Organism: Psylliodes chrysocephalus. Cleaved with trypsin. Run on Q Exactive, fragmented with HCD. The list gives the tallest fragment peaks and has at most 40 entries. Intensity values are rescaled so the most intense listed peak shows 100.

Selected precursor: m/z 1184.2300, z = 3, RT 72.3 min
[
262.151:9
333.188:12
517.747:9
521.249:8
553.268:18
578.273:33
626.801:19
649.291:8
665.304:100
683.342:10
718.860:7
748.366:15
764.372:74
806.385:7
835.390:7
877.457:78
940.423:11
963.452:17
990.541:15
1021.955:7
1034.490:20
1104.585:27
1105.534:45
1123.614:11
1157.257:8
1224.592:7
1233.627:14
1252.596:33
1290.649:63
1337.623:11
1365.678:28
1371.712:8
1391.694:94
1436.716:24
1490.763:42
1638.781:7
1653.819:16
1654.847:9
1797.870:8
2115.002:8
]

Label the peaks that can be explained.
262.151  y2 +SR
333.188  y3 +A
521.249  y5 +GM
578.273  y6 +G
665.304  y7 +S
764.372  y8 +V
877.457  y9 +I
990.541  y10 +I
1104.585  y11 +N
1233.627  y12 +E
1290.649  y13 +G
1391.694  y14 +T
1490.763  y15 +V
1653.819  y16 +Y
1797.870  y18 +GS
649.291  b6
748.366  b7 +V
835.390  b8 +S
963.452  b10 +GA
1034.490  b11 +A
517.747  b11^2
1105.534  b12 +A
553.268  b12^2
1252.596  b13 +F
626.801  b13^2
1365.678  b14 +L
683.342  b14^2
1436.716  b15 +A
718.860  b15^2
1638.781  b17 +SD
1337.623  b27^2
940.423  b20-18^2
1021.955  b21-18^2

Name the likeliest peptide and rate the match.
  LGEPHDVSGAAAFLASDDGSYVTGENIIVSGGMASR - secure, 99%

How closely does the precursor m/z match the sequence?
The error is 0.0 ppm, given a calculated m/z of 1184.2300.

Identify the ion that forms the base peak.
Ion y7 is the peak at m/z 665.304: the last 7 residues (SGGMASR), charge 1+.